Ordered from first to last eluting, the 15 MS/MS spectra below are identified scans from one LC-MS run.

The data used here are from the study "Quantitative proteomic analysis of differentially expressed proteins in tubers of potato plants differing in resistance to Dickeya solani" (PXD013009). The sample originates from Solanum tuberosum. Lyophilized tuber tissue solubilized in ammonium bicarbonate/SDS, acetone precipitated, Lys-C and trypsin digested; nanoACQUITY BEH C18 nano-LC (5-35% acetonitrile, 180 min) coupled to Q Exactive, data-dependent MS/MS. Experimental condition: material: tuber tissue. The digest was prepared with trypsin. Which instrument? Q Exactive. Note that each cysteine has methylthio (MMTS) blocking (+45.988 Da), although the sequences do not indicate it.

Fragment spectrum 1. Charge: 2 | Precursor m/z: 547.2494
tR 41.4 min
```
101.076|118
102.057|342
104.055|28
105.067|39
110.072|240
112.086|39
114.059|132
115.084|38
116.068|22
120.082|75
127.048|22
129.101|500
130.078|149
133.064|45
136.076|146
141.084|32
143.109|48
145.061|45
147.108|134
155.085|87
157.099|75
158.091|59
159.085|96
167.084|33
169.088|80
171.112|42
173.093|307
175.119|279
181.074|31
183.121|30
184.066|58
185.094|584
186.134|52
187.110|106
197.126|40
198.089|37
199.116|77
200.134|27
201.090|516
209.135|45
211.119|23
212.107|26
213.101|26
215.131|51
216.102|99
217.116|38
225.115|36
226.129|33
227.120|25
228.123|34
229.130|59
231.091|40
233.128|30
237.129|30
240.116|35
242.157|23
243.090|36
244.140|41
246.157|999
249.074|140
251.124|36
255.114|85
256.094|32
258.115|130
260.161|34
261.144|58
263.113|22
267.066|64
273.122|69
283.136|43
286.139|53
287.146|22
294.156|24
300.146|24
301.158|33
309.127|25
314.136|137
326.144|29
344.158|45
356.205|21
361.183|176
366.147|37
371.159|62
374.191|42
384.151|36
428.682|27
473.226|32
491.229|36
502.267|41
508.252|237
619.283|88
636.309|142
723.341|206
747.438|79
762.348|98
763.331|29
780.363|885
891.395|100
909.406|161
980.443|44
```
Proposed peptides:
- [+42.0106]-AAEGSQFDAR, probability 0.99
Identified fragments:
- 102.057: immonium E
- 112.086: immonium R-NH3
- 120.082: immonium F
- 145.061: int. GS
- 157.099: a2
- 158.091: y1-NH3
- 167.084: b2-H2O
- 175.119: y1
- 185.094: b2
- 229.130: y2-NH3
- 246.157: y2
- 273.122: int. GSQ
- 286.139: a3
- 314.136: b3
- 344.158: y3-NH3
- 361.183: y3
- 371.159: b4
- 491.229: y4-NH3
- 508.252: y4
- 619.283: y5-NH3
- 636.309: y5
- 723.341: y6
- 762.348: y7-H2O
- 763.331: y7-NH3
- 780.363: y7
- 891.395: y8-H2O
- 909.406: y8
- 980.443: y9

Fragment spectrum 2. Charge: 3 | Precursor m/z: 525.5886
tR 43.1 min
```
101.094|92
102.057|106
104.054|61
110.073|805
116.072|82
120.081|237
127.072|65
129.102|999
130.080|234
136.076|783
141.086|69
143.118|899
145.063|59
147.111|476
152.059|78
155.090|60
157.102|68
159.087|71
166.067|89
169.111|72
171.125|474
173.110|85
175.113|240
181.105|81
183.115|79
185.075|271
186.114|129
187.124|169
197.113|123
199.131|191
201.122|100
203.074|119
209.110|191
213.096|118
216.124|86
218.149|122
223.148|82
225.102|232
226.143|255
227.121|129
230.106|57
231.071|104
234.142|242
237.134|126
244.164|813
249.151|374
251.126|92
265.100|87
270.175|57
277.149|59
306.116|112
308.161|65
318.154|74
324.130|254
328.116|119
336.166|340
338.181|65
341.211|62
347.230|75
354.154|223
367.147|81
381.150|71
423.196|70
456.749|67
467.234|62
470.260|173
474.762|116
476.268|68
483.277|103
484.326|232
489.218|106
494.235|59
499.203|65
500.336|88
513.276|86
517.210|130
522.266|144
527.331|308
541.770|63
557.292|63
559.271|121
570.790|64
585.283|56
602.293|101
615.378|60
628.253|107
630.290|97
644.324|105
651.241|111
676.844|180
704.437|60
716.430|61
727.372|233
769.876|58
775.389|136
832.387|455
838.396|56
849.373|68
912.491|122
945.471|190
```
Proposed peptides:
- IYESHIGMSSPEPK, probability 0.99
Identified fragments:
- 104.054: immonium M
- 110.073: immonium H
- 129.102: y1-H2O
- 136.076: immonium Y
- 147.111: y1
- 227.121: y4-NH3^2
- 244.164: y2
- 338.181: int. SHI
- 470.260: y4
- 541.770: y10^2
- 557.292: y5
- 585.283: y11^2
- 602.293: a5
- 630.290: b5
- 644.324: y6
- 832.387: y8
- 945.471: y9

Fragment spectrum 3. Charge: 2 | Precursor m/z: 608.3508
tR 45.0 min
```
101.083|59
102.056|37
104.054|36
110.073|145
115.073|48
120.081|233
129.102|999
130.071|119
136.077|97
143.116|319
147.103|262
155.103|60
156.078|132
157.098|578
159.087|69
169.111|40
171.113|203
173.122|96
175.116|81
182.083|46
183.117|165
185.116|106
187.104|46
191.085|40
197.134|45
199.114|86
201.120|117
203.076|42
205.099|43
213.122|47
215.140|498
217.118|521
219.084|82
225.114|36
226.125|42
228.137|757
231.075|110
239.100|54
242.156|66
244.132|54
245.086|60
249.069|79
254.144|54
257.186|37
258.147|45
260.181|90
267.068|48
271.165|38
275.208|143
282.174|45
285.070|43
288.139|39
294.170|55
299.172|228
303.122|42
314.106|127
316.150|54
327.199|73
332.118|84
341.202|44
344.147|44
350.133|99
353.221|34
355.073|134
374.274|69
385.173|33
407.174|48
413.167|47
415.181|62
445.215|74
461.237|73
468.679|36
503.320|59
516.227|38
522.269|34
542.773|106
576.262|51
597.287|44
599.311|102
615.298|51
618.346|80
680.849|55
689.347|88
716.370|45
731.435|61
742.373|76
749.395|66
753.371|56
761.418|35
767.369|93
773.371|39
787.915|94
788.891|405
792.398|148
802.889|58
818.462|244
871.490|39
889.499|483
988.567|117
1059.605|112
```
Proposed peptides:
- GVAVASLDEVKK, probability 0.99
Identified fragments:
- 102.056: immonium E
- 129.102: a2
- 157.098: b2
- 228.137: b3
- 258.147: int. VAS
- 275.208: y2
- 316.150: int. SLD
- 327.199: b4
- 344.147: int. DEV
- 374.274: y3
- 503.320: y4
- 618.346: y5
- 731.435: y6
- 818.462: y7
- 871.490: y8-H2O
- 889.499: y8
- 988.567: y9
- 1059.605: y10

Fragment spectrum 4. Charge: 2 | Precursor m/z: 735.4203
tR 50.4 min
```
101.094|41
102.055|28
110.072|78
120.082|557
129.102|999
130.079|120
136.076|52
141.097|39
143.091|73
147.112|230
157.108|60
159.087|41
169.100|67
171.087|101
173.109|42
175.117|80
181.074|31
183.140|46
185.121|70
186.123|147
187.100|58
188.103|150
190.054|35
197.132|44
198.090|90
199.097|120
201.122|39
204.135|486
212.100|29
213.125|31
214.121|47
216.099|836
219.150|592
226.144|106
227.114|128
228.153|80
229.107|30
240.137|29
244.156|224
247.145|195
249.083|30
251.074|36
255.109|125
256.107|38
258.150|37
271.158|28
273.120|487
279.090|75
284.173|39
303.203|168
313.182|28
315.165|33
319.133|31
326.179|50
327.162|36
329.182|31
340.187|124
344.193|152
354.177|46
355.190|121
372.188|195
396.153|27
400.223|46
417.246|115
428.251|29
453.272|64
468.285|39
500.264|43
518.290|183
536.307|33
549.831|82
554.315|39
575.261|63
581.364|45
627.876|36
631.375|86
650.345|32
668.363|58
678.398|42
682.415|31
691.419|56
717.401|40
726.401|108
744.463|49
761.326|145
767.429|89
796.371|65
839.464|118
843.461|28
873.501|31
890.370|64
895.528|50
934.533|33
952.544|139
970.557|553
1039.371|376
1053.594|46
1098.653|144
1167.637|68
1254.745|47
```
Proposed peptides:
- NTGVKPEILTNVGK, probability 0.99
Identified fragments:
- 102.055: immonium E
- 129.102: y1-H2O
- 147.112: y1
- 186.123: y2-H2O
- 188.103: a2
- 198.090: b2-H2O
- 204.135: y2
- 214.121: int. NV
- 216.099: b2
- 255.109: b3-H2O
- 273.120: b3
- 303.203: y3
- 315.165: int. TNV
- 329.182: int. LTN
- 340.187: int. PEI
- 344.193: a4
- 354.177: b4-H2O
- 372.188: b4
- 400.223: y4-NH3
- 417.246: y4
- 428.251: y8-H2O^2
- 453.272: int. PEIL
- 468.285: int. KPEI
- 518.290: y5
- 549.831: y10^2
- 554.315: int. PEILT
- 627.876: y12^2
- 631.375: y6
- 668.363: int. PEILTN
- 678.398: y13^2
- 744.463: y7
- 839.464: b8
- 873.501: y8
- 934.533: b9-H2O
- 952.544: b9
- 970.557: y9
- 1053.594: b10
- 1098.653: y10
- 1167.637: b11
- 1254.745: y12

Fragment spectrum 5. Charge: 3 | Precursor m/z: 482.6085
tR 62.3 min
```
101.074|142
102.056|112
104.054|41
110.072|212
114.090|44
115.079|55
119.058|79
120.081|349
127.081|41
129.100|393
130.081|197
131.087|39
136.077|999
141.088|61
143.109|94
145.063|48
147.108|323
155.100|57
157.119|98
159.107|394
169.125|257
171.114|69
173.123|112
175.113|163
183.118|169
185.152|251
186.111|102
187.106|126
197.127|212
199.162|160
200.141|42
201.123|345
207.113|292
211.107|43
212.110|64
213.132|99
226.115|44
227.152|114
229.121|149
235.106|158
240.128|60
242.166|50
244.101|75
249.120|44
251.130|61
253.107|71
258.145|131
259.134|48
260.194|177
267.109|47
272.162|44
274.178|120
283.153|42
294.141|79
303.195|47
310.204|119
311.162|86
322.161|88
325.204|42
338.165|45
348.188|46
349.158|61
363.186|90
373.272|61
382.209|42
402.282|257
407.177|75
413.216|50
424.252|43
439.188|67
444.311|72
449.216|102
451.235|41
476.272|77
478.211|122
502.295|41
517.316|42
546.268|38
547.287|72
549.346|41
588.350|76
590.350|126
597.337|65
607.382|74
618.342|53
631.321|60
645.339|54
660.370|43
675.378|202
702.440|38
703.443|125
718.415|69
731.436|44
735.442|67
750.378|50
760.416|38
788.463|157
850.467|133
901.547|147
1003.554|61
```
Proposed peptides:
- YANPVLLSADVRK, probability 0.99
Identified fragments:
- 136.077: immonium Y
- 207.113: a2
- 235.106: b2
- 272.162: int. LSA
- 382.209: int. ANPV
- 402.282: y3
- 424.252: int. NPVL
- 517.316: y4
- 549.346: y10^2
- 588.350: y5
- 675.378: y6
- 788.463: y7
- 901.547: y8

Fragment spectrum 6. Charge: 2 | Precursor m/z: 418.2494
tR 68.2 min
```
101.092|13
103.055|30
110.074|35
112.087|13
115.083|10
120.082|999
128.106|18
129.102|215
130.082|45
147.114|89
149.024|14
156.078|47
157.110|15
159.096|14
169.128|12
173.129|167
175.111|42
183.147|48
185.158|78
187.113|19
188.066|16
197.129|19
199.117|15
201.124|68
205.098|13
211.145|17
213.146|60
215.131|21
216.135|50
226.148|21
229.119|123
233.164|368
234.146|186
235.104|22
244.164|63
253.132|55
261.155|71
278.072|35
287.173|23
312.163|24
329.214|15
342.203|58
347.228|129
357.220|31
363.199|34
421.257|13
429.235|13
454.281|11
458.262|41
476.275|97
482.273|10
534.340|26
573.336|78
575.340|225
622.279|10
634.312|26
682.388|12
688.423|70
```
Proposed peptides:
- FLVELSK, probability 0.99
Identified fragments:
- 120.082: immonium F
- 129.102: y1-H2O
- 147.114: y1
- 173.129: int. LS-CO
- 201.124: int. LS
- 216.135: y2-H2O
- 229.119: int. VE
- 233.164: a2
- 234.146: y2
- 261.155: b2
- 329.214: y3-H2O
- 342.203: int. LVE
- 347.228: y3
- 429.235: int. VELS
- 458.262: y4-H2O
- 476.275: y4
- 575.340: y5
- 688.423: y6

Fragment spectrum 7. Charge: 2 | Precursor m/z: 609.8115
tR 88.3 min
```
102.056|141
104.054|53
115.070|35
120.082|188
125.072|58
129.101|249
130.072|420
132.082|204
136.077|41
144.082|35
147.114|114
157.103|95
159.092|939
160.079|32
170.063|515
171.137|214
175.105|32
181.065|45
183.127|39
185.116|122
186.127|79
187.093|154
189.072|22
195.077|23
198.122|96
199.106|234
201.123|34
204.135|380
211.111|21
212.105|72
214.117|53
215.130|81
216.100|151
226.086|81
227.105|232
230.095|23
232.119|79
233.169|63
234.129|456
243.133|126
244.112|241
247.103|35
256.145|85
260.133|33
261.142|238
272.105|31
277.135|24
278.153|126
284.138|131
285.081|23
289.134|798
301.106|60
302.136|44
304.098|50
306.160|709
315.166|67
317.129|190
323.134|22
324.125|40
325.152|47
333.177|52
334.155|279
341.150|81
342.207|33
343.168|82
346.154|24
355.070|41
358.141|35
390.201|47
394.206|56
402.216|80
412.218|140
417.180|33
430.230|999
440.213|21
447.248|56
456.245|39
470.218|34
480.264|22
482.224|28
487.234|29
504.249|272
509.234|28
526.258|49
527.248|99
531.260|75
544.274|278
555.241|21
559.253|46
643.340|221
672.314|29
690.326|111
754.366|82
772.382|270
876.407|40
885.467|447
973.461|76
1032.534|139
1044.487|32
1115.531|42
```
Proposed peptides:
- WFLEVNPEGK, probability 0.99
Identified fragments:
- 102.056: immonium E
- 120.082: immonium F
- 147.114: y1
- 159.092: immonium W
- 204.135: y2
- 212.105: int. NP
- 214.117: int. VN
- 243.133: int. LE
- 306.160: a2
- 315.166: y3-H2O
- 333.177: y3
- 334.155: b2
- 390.201: int. FLE
- 412.218: y4-H2O
- 430.230: y4
- 440.213: int. EVNP
- 456.245: int. LEVN
- 526.258: y5-H2O
- 527.248: y5-NH3
- 544.274: y5
- 643.340: y6
- 754.366: y7-H2O
- 772.382: y7
- 885.467: y8
- 1032.534: y9

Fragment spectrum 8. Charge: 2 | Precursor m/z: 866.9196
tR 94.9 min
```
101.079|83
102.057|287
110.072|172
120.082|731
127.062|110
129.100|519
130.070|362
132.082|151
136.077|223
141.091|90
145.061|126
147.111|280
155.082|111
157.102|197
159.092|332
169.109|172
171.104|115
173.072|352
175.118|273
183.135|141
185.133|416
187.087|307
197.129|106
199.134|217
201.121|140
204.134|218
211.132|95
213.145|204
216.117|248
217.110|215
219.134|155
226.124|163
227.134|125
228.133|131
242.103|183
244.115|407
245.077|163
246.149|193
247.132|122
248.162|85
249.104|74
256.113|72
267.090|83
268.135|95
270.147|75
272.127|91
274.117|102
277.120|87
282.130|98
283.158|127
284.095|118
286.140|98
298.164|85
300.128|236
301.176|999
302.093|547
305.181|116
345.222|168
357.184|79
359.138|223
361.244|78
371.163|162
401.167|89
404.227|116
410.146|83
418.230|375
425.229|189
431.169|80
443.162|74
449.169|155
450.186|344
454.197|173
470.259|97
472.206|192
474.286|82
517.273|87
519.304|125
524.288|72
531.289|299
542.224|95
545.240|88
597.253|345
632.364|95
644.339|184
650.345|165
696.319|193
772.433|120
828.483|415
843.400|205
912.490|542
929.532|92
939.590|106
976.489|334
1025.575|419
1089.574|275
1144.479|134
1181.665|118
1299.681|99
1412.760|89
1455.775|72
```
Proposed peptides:
- GWDEGVLGM[+15.9949]QLGEVAR, probability 0.90
Identified fragments:
- 102.057: immonium E
- 159.092: immonium W
- 175.118: y1
- 345.222: y3
- 359.138: b3
- 531.289: y5
- 772.433: y7
- 912.490: y9-CH4SO
- 976.489: y9
- 1025.575: y10-CH4SO
- 1089.574: y10
- 1181.665: y12-CH4SO

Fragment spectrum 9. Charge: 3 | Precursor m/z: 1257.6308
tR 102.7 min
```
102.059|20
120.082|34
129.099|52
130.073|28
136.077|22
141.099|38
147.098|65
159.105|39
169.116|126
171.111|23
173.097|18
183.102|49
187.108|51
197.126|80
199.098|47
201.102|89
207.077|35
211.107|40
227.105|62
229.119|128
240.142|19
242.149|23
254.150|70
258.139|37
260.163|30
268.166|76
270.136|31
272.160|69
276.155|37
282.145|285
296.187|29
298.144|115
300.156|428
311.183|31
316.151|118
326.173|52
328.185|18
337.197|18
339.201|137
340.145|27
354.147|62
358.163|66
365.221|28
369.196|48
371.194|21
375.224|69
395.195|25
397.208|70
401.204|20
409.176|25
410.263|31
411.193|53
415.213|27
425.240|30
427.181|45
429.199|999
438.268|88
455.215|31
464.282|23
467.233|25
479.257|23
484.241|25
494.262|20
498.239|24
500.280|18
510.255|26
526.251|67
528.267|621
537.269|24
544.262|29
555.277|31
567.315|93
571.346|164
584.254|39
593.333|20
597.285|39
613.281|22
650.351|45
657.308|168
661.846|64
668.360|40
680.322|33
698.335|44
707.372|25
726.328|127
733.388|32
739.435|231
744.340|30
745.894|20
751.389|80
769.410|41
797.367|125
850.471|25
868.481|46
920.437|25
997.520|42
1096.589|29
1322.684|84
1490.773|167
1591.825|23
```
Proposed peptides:
- [+42.0106]-ASVEVESAPVAAVETTPAEVEATPAPEVEEPAPVVEK, probability 0.90
Identified fragments:
- 171.111: int. VA
- 187.108: int. SV
- 211.107: int. VE-H2O
- 227.105: int. PE
- 229.119: int. VE
- 242.149: int. VAA
- 268.166: int. APV
- 272.160: a3
- 276.155: y2
- 282.145: b3-H2O
- 300.156: b3
- 316.151: int. SVE
- 326.173: int. PEV
- 328.185: int. VEV
- 339.201: int. APVA
- 358.163: int. EVE
- 365.221: int. PAPV
- 371.194: int. AAVE
- 375.224: y3
- 395.195: int. PAPE
- 397.208: int. PAEV
- 401.204: a4
- 425.240: int. PVVE
- 427.181: int. EEPA
- 429.199: b4
- 438.268: int. PVAAV
- 455.215: int. PEVE
- 494.262: int. PAPEV
- 510.255: b5-H2O
- 526.251: int. PAEVE
- 528.267: b5
- 567.315: int. PVAAVE
- 571.346: y5
- 584.254: int. PEVEE
- 593.333: int. PAPVVE
- 597.285: int. PAEVEA
- 657.308: b6
- 661.846: y12^2
- 726.328: b7-H2O
- 739.435: y7
- 744.340: b7
- 745.894: y14^2
- 797.367: b8-H2O
- 850.471: y8-H2O
- 868.481: y8
- 997.520: y9
- 1096.589: y10
- 1322.684: y12
- 1490.773: y14
- 1591.825: y15

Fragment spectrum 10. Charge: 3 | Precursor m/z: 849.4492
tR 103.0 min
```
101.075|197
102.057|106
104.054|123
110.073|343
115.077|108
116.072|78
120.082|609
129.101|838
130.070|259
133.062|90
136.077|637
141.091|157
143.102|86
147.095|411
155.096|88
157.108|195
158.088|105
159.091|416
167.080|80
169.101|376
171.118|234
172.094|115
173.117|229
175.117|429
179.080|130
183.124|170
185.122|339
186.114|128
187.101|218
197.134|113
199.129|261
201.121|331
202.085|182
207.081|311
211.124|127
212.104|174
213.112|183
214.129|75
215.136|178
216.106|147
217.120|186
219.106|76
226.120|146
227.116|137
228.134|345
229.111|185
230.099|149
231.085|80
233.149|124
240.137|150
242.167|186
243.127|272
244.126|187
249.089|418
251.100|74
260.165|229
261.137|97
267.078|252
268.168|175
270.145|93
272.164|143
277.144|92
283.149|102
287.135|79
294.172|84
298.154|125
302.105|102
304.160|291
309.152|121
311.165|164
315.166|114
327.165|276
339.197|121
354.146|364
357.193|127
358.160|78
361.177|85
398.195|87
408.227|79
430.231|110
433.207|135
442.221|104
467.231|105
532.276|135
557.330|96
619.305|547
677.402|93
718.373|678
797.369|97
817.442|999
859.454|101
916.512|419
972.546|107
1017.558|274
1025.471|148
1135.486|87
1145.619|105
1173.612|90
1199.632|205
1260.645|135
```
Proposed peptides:
- LKDSLSTNISNIDQTVVVSVEER, probability 0.99
Identified fragments:
- 157.108: y1-H2O
- 175.117: y1
- 287.135: y2-NH3
- 304.160: y2
- 315.166: int. NIS
- 358.160: int. VEE
- 430.231: b8^2
- 433.207: y3
- 532.276: y4
- 557.330: b5
- 619.305: y5
- 718.373: y6
- 817.442: y7
- 859.454: b8
- 916.512: y8
- 972.546: b9
- 1017.558: y9
- 1145.619: y10
- 1173.612: b11
- 1260.645: y11

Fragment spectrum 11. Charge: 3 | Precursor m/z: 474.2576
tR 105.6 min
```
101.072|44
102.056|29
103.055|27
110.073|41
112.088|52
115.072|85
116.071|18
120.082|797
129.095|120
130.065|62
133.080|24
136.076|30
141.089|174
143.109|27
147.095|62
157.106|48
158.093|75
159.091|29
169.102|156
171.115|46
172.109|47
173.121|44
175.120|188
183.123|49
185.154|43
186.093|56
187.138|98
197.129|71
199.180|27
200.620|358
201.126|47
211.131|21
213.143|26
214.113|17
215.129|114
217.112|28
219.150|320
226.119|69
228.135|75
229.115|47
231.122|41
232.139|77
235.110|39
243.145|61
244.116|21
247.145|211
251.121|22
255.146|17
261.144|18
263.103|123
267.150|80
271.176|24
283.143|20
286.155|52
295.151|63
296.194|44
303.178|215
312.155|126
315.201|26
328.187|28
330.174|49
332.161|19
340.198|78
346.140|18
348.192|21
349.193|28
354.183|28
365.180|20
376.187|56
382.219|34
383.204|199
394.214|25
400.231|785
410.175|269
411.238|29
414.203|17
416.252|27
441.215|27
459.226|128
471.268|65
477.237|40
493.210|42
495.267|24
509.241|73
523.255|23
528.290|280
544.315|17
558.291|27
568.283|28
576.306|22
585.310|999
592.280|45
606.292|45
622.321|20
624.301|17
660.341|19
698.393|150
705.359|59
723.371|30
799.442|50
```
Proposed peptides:
- VFFDLTIGGAPAGR, probability 0.99
Identified fragments:
- 112.088: immonium R-NH3
- 120.082: immonium F
- 158.093: y1-NH3
- 171.115: int. IG
- 175.120: y1
- 200.620: y4^2
- 219.150: a2
- 226.119: int. GAP
- 228.135: int. IGG
- 232.139: y2
- 235.110: int. FD-CO
- 247.145: b2
- 263.103: int. FD
- 283.143: int. GGAP
- 303.178: y3
- 376.187: int. FDL
- 382.219: y4-H2O
- 383.204: y4-NH3
- 394.214: b3
- 400.231: y4
- 471.268: y5
- 477.237: int. FDLT
- 509.241: b4
- 523.255: int. FFDL
- 528.290: y6
- 568.283: y7-NH3
- 585.310: y7
- 622.321: b5
- 698.393: y8
- 705.359: b6-H2O
- 723.371: b6
- 799.442: y9

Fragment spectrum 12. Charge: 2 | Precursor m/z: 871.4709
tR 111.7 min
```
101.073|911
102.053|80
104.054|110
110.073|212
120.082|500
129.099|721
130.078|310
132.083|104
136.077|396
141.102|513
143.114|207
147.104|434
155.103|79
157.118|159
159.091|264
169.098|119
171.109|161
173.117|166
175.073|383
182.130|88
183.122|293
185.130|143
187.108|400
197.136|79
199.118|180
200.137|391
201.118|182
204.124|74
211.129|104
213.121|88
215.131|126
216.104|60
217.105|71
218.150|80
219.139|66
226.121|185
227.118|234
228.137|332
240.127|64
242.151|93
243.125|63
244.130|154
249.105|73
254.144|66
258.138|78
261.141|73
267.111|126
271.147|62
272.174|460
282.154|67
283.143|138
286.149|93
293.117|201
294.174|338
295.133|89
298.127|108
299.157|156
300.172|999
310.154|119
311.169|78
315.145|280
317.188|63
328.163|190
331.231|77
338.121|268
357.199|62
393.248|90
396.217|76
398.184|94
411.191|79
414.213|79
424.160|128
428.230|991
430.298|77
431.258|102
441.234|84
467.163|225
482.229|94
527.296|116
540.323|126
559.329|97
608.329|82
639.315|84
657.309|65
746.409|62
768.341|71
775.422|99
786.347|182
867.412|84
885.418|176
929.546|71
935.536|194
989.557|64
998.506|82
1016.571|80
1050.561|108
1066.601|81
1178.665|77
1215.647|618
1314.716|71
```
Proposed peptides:
- LWQVPETLSEEVLAK, probability 0.99
Identified fragments:
- 159.091: immonium W
- 218.150: y2
- 272.174: a2
- 300.172: b2
- 331.231: y3
- 414.213: int. WQV
- 428.230: b3
- 441.234: int. PETL
- 527.296: b4
- 608.329: y11^2
- 657.309: int. PETLSE
- 775.422: y7
- 989.557: y9
- 1215.647: y11
- 1314.716: y12

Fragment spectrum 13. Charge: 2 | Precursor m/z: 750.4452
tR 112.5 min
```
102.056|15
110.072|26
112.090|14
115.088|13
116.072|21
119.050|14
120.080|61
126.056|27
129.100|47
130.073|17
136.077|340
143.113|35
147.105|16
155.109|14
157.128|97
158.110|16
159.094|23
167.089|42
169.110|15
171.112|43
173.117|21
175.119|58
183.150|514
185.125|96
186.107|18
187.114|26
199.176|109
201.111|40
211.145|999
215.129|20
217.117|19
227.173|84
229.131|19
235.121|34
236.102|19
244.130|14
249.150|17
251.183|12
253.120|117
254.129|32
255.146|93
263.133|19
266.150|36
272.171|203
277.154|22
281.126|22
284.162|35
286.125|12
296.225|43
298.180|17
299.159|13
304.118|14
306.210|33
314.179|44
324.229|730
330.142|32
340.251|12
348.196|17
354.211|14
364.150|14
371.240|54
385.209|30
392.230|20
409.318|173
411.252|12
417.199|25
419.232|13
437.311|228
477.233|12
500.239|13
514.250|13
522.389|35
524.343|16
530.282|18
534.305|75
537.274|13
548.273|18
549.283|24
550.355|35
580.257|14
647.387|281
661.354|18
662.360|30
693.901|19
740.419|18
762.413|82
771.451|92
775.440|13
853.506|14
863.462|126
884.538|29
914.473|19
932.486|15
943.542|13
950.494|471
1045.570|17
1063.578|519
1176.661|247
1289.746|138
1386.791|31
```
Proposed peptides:
- IPLILSTDIYVPR, probability 0.99
Identified fragments:
- 136.077: immonium Y
- 175.119: y1
- 183.150: a2
- 211.145: b2
- 227.173: int. LI
- 255.146: y2-NH3
- 272.171: y2
- 277.154: int. IY
- 324.229: b3
- 354.211: y3-NH3
- 371.240: y3
- 409.318: a4
- 417.199: int. LSTD
- 437.311: b4
- 524.343: int. PLILS
- 534.305: y4
- 647.387: y5
- 693.901: y12^2
- 762.413: y6
- 853.506: b8
- 863.462: y7
- 932.486: y8-H2O
- 950.494: y8
- 1045.570: y9-H2O
- 1063.578: y9
- 1176.661: y10
- 1289.746: y11
- 1386.791: y12

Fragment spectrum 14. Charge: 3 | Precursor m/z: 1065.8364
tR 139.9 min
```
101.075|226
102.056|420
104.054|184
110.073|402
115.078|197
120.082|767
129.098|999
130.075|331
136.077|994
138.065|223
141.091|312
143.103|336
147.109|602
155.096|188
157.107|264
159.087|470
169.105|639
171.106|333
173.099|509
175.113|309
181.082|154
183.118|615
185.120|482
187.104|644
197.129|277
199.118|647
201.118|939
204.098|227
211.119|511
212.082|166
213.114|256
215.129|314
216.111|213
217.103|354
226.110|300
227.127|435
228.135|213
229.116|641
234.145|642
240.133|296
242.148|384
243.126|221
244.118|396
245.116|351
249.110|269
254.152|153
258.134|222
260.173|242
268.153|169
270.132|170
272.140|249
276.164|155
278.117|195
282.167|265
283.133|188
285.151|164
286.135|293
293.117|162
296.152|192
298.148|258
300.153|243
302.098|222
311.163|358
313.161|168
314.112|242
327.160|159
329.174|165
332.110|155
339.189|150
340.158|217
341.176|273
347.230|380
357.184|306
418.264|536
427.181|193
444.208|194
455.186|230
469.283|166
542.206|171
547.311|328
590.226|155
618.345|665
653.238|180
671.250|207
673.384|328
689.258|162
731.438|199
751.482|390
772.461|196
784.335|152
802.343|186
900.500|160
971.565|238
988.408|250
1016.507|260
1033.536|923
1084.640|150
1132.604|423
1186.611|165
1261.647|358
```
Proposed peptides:
- EVEDSELADVAAVSAGNNYEVGNMIAEALSK, probability 0.90
Identified fragments:
- 102.056: a1
- 104.054: immonium M
- 136.077: immonium Y
- 229.116: b2
- 234.145: y2
- 242.148: int. VAA
- 332.110: int. EDS
- 347.230: y3
- 418.264: y4
- 542.206: b5-H2O
- 547.311: y5
- 618.345: y6
- 671.250: b6-H2O
- 689.258: b6
- 731.438: y7
- 784.335: b7-H2O
- 802.343: b7
- 988.408: b9
- 1016.507: y10-NH3
- 1033.536: y10
- 1132.604: y11
- 1261.647: y12

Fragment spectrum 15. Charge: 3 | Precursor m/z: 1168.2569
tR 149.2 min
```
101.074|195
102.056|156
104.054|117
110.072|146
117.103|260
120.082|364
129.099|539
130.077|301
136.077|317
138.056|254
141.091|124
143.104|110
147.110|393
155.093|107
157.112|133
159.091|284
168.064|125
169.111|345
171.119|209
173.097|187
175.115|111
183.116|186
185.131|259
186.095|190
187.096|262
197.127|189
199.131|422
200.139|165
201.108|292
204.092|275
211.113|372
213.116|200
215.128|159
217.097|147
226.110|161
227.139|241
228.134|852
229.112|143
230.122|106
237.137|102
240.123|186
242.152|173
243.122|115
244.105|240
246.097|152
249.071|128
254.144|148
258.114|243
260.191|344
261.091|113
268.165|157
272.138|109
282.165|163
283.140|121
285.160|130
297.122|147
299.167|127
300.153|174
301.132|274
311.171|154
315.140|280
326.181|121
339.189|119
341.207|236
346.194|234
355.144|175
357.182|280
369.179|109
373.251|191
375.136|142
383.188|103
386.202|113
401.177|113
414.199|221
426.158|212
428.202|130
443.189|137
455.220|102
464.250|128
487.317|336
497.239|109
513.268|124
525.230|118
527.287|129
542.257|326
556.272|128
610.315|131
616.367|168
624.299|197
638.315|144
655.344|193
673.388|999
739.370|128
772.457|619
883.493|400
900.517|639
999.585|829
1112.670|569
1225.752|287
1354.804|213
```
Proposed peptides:
- VQENALTGTTTKADDASEANMELLVQVGENLLK, probability 0.90
Identified fragments:
- 102.056: immonium E
- 104.054: immonium M
- 200.139: a2
- 228.134: b2
- 375.136: int. NME
- 414.199: int. QVGE
- 443.189: int. QENA
- 525.230: b5-NH3
- 542.257: b5
- 616.367: y5
- 638.315: b6-NH3
- 655.344: b6
- 673.388: y6
- 772.457: y7
- 883.493: y8-NH3
- 900.517: y8
- 999.585: y9
- 1112.670: y10
- 1225.752: y11
- 1354.804: y12